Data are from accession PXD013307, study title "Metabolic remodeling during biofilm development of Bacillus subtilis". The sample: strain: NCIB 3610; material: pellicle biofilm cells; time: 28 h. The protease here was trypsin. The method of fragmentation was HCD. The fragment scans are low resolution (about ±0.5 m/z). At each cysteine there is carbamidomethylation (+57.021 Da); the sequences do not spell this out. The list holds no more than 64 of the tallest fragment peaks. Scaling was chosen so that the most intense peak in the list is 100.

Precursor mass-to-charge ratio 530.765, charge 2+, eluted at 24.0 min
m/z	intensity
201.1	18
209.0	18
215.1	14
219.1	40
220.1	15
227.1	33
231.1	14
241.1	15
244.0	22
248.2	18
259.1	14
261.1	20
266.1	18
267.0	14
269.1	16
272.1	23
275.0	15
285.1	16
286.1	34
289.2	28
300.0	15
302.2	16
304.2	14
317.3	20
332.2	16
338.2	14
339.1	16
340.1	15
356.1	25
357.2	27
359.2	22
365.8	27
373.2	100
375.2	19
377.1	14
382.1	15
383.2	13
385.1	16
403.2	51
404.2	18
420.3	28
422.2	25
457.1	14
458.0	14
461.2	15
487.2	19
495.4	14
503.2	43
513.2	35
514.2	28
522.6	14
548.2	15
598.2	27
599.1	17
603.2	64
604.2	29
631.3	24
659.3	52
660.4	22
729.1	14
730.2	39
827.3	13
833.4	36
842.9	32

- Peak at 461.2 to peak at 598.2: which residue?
  gap=137.0; residue=histidine (H); residue mass=137.1

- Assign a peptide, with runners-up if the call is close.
  AFLMHAENK
Match confidence: very high, 99%

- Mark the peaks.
  b2-H2O+ = 201.1, b2+ = 219.1, y2+ = 261.1, a3+ = 304.2, b3+ = 332.2, y4+ = 461.2, y8++ = 495.4, y5+ = 598.2, y6+ = 729.1